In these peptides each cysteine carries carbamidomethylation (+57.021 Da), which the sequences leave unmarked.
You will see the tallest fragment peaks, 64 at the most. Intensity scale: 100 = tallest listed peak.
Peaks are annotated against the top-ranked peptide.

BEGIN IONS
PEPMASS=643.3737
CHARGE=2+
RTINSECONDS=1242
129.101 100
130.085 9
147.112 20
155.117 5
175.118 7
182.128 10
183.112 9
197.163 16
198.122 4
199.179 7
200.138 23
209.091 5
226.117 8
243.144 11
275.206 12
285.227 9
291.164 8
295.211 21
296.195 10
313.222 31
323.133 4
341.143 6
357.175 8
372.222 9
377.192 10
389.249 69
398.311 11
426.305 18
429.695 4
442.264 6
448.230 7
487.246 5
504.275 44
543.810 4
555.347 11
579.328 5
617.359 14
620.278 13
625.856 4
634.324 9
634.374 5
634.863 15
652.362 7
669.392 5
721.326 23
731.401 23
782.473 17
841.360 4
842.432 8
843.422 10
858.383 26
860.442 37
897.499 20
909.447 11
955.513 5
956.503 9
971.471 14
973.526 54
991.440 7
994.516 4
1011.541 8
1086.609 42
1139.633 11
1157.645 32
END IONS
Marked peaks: 147.112 -> y1 +K, 275.206 -> y2 +K, 389.249 -> y3 +N, 504.275 -> y4 +N(deam), 617.359 -> y5 +I, 731.401 -> y6 +N, 860.442 -> y7 +E, 973.526 -> y8 +I, 1086.609 -> y9 +I, 543.810 -> y9++, 1157.645 -> y10 +A, 579.328 -> y10++, 200.138 -> b2 +KA, 313.222 -> b3 +I, 426.305 -> b4 +I, 555.347 -> b5 +E, 669.392 -> b6 +N, 782.473 -> b7 +I, 897.499 -> b8 +N(deam), 1011.541 -> b9 +N, 1139.633 -> b10 +K, 129.101 -> y1-H2O, 130.085 -> y1-NH3, 372.222 -> y3-NH3, 487.246 -> y4-NH3, 842.432 -> y7-H2O, 843.422 -> y7-NH3, 955.513 -> y8-H2O, 956.503 -> y8-NH3, 182.128 -> b2-H2O, 183.112 -> b2-NH3, 295.211 -> b3-H2O, 296.195 -> b3-NH3, 652.362 -> b6-NH3, 994.516 -> b9-NH3, 285.227 -> a3, 398.311 -> a4, 634.374 -> parent-H2O++, 634.863 -> parent-NH3++, 243.144 -> int NK, 357.175 -> int IEN
ID: KAIIENIN(deam)NKK (99%)
Modified residues: deamidation on N8; Chemical formula: C56H100N16O18; Precursor mass error: -5.7 ppm; Bond coverage: 10 of 10; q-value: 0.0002; Protein match: Candidate beta-glucosidase Glycoside hydrolase family 3 (Fjoh_3392, A5FEF5); Neutral mass: 1284.733 Da; Residues the ladder does not order: none

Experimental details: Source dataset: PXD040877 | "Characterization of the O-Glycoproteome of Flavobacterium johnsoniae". Sample origin: Flavobacterium johnsoniae UW101. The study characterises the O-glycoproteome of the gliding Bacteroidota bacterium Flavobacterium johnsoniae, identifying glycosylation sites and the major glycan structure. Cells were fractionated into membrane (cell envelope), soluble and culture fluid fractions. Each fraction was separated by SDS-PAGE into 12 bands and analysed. The sample: strain: UW101; material: soluble fraction; extract: SDS-PAGE gel bands, trypsin digest. Proteins were digested with trypsin. Measured on Orbitrap Fusion Lumos.